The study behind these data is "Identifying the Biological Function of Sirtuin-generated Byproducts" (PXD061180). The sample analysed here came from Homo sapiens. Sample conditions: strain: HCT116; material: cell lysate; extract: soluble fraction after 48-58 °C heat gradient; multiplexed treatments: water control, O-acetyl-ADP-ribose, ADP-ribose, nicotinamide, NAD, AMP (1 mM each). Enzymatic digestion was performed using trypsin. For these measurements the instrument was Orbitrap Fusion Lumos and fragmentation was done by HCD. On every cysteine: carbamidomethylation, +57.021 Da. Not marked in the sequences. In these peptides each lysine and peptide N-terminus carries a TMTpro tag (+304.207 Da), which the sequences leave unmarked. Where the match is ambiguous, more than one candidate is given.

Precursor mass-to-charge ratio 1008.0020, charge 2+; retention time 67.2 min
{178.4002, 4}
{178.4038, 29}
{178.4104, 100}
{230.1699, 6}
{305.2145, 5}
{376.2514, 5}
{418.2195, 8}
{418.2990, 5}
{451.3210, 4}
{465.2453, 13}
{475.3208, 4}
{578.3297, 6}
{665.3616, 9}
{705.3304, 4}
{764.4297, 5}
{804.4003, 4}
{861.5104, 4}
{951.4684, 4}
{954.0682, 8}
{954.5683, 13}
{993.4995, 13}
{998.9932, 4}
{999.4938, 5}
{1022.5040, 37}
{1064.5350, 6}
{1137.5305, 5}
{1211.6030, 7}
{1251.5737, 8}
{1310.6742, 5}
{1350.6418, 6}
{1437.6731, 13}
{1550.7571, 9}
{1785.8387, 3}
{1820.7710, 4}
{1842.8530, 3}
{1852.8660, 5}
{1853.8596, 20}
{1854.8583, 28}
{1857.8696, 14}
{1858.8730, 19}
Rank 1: CLSVNDAFVTGEWGR
Probability correct: 99%
Other possibilities: none
Formula: C82[13C]7H136N22[15N]2O27S
Calculated mass: 2013.9903 Da
Species: Homo sapiens
Measured neutral mass: 2013.989 Da
Specificity: one end was not made by the enzyme
Residues whose order the peaks leave open: T10-E12, W13-R15
Assigned peaks:
{178.4002, 4} "unknown"
{178.4038, 29} "unknown"
{178.4104, 100} "unknown"
{230.1699, 6} "unknown"
{305.2145, 5} "tag ion"
{376.2514, 5} "unknown"
{418.2195, 8} "y3"
{418.2990, 5} "unknown"
{451.3210, 4} "unknown"
{465.2453, 13} "b1"
{475.3208, 4} "unknown"
{578.3297, 6} "b2"
{665.3616, 9} "b3"
{705.3304, 4} "y6"
{764.4297, 5} "b4"
{804.4003, 4} "y7"
{861.5104, 4} "unknown"
{951.4684, 4} "y8"
{954.0682, 8} "unknown"
{954.5683, 13} "unknown"
{993.4995, 13} "b6"
{998.9932, 4} "prec-18^2"
{999.4938, 5} "prec-17^2"
{1022.5040, 37} "y9"
{1064.5350, 6} "b7"
{1137.5305, 5} "y10"
{1211.6030, 7} "b8"
{1251.5737, 8} "y11"
{1310.6742, 5} "b9"
{1350.6418, 6} "y12"
{1437.6731, 13} "y13"
{1550.7571, 9} "y14"
{1785.8387, 3} "unknown"
{1820.7710, 4} "unknown"
{1842.8530, 3} "unknown"
{1852.8660, 5} "unknown"
{1853.8596, 20} "unknown"
{1854.8583, 28} "unknown"
{1857.8696, 14} "unknown"
{1858.8730, 19} "unknown"